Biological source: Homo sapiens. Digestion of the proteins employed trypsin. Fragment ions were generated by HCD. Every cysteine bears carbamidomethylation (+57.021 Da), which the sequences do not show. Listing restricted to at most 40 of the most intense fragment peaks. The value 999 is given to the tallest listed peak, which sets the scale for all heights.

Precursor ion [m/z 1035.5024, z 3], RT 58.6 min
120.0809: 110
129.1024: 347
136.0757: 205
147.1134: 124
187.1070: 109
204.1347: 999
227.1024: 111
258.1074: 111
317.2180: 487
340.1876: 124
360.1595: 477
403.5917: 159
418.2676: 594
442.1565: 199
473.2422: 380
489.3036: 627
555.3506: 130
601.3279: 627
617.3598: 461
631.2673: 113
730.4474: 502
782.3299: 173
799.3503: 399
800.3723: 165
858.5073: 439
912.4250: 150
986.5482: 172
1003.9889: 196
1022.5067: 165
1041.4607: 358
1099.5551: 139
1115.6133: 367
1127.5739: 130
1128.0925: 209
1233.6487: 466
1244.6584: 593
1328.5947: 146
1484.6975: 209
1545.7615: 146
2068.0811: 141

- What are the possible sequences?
  ENESPEILEGSQFVETAEEQQLQATLGK, probability 99%

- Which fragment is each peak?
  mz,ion
120.08,imm F
129.10,y1-H2O+
147.11,y1+
187.11,y2-NH3+
204.13,y2+
227.10,int. PE
258.11,int. EQ
317.22,y3+
340.19,int. PEI
418.27,y4+
442.16,b4-H2O+
489.30,y5+
617.36,y6+
730.45,y7+
782.33,b7-NH3+
799.35,b7+
858.51,y8+
912.43,b8+
986.55,y9+
1003.99,y18++
1041.46,b9+
1115.61,y10+
1244.66,y11+
1545.76,y14+